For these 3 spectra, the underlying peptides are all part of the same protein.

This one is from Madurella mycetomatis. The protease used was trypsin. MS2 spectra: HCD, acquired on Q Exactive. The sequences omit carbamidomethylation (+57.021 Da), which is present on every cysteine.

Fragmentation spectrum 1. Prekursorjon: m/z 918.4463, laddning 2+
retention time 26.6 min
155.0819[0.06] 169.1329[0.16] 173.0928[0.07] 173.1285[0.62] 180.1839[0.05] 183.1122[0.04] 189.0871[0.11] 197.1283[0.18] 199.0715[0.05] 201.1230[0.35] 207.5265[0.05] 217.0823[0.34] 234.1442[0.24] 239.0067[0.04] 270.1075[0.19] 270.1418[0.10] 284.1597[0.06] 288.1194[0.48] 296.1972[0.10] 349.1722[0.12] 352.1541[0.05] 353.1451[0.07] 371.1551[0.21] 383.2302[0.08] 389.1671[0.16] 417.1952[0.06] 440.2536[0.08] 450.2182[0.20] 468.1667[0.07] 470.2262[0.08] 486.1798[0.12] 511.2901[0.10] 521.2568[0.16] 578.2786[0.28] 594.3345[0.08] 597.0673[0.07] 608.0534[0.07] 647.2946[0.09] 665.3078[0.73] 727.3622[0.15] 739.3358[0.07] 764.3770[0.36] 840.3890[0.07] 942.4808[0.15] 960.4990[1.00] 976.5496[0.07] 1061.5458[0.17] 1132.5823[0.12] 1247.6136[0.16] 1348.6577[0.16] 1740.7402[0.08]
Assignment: TVSEATDATPVVSGATDSK
ID confidence: 99%
Fragment matches: y10+ at 960.4990 | y7+ at 665.3078 | a2+ at 173.1285 | SEA internal at 288.1194 | y8+ at 764.3770 | b2+ at 201.1230 | SE internal at 217.0823 | y6+ at 578.2786 | y2+ at 234.1442 | y4+ at 450.2182 | SEA-H2O internal at 270.1075 | PV internal at 197.1283 | y11+ at 1061.5458 | y13+ at 1247.6136 | y14+ at 1348.6577 | SEAT internal at 389.1671 | y5+ at 521.2568 | PV-CO internal at 169.1329 | y10-H2O+ at 942.4808 | y12+ at 1132.5823 | y3+ at 349.1722 | SE-CO internal at 189.0871 | PVV internal at 296.1972 | b3-H2O+ at 270.1418 | PVVSGA internal at 511.2901 | y7-H2O+ at 647.2946 | b5-H2O+ at 470.2262 | PVVS internal at 383.2302 | AT internal at 173.0928 | b4+ at 417.1952 | AT-H2O internal at 155.0819 | SE-H2O internal at 199.0715 | b2-H2O+ at 183.1122

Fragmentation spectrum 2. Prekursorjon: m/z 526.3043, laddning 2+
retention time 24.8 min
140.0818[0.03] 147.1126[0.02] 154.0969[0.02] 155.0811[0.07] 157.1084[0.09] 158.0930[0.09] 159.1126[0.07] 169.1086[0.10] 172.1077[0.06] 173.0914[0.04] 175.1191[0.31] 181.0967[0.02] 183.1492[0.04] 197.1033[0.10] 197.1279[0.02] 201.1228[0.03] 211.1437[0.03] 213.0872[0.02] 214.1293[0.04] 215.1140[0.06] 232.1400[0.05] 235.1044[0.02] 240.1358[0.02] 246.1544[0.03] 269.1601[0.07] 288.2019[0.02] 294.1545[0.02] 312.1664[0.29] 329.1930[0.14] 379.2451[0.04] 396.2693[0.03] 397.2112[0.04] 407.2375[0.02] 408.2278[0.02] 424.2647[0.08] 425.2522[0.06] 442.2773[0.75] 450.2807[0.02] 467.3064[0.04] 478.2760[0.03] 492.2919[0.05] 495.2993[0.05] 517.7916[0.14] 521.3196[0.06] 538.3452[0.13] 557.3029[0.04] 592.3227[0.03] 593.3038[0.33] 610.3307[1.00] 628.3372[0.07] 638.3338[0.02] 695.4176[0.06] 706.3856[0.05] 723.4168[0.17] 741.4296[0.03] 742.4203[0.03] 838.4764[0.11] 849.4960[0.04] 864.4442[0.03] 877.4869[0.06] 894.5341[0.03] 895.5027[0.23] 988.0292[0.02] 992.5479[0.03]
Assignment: RGPLADLPGR
ID confidence: 99%
Fragment matches: b6+ at 610.3307 | y4+ at 442.2773 | b6-NH3+ at 593.3038 | y1+ at 175.1191 | y3-NH3+ at 312.1664 | y9+ at 895.5027 | b7+ at 723.4168 | parent-NH3++ at 517.7916 | y3+ at 329.1930 | y8+ at 838.4764 | b2-NH3+ at 197.1033 | y1-NH3+ at 158.0930 | y1-H2O+ at 157.1084 | b4+ at 424.2647 | GP internal at 155.0811 | y6+ at 628.3372 | a7+ at 695.4176 | b9+ at 877.4869 | y4-NH3+ at 425.2522 | y2-NH3+ at 215.1140 | b7-NH3+ at 706.3856 | b5+ at 495.2993 | y2+ at 232.1400 | a9+ at 849.4960 | y5+ at 557.3029 | PL-CO internal at 183.1492 | a5+ at 467.3064 | b2+ at 214.1293 | y7+ at 741.4296 | PL internal at 211.1437 | b6-H2O+ at 592.3227 | a4+ at 396.2693 | b5-NH3+ at 478.2760 | b4-NH3+ at 407.2375 | b3-NH3+ at 294.1545

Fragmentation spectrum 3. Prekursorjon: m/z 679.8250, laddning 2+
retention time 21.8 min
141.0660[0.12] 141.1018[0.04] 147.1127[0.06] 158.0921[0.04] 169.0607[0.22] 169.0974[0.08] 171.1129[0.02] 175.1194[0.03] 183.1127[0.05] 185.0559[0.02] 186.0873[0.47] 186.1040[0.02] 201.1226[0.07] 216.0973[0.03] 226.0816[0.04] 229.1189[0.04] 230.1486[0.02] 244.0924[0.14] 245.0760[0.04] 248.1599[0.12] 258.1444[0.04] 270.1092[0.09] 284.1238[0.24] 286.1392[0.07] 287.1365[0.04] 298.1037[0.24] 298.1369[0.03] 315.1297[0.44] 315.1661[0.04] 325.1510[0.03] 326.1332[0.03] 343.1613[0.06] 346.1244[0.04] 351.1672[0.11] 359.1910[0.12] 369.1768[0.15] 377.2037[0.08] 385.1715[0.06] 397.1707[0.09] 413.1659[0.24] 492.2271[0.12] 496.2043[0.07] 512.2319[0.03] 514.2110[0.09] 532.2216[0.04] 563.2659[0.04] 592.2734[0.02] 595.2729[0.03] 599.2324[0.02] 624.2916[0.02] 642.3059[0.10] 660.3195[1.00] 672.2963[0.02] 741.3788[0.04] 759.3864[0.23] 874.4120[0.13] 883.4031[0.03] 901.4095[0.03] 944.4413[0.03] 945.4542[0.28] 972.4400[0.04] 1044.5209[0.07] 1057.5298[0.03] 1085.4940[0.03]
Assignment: ANEVADVPADETK
ID confidence: 99%
Fragment matches: y6+ at 660.3195 | b2+ at 186.0873 | b3+ at 315.1297 | y9+ at 945.4542 | b3-NH3+ at 298.1037 | PAD internal at 284.1238 | PADE internal at 413.1659 | y7+ at 759.3864 | b2-NH3+ at 169.0607 | NE internal at 244.0924 | y8+ at 874.4120 | y3-H2O+ at 359.1910 | y4+ at 492.2271 | y2+ at 248.1599 | y6-H2O+ at 642.3059 | b4-NH3+ at 397.1707 | PADET internal at 514.2110 | PA internal at 169.0974 | y3+ at 377.2037 | EV-CO internal at 201.1226 | VAD internal at 286.1392 | y10+ at 1044.5209 | y1+ at 147.1127 | NEV internal at 343.1613 | a2+ at 158.0921 | y7-H2O+ at 741.3788 | PA-CO internal at 141.1018 | NE-H2O internal at 226.0816 | a3+ at 287.1365 | y5+ at 563.2659 | EV internal at 229.1189 | DE internal at 245.0760 | DET internal at 346.1244 | NEV-H2O internal at 325.1510 | NE-CO internal at 216.0973 | VA internal at 171.1129 | y2-H2O+ at 230.1486

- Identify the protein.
  Putative RNA-binding protein sce3 (MMYC01_207781, A0A175VX94).

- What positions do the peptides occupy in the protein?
  RGPLADLPGR (177-186), TVSEATDATPVVSGATDSK (341-359), ANEVADVPADETK (419-431).

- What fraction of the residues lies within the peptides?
  42 of its 558 residues (8%).